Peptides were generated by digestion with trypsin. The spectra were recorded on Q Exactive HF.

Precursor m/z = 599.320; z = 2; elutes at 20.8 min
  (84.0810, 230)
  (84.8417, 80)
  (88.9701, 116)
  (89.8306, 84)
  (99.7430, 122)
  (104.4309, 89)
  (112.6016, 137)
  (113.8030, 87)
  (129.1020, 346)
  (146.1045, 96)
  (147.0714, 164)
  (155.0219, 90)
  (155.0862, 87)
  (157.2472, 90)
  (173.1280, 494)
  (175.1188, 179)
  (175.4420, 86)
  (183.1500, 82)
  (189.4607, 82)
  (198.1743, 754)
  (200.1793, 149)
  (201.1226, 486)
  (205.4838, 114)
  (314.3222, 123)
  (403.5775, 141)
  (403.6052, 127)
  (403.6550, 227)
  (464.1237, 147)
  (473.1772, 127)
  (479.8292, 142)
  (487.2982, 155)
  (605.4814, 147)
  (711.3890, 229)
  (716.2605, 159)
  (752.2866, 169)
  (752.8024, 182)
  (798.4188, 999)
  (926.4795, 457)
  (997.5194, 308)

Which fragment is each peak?
173.1280 = a2, 175.1188 = y1, 201.1226 = b2, 487.2982 = y5, 711.3890 = y7, 798.4188 = y8, 926.4795 = y9, 997.5194 = y10

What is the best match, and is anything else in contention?
SLAQSSHAAAVR
Confidence: high
Also possible: none found

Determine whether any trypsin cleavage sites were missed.
No missed sites.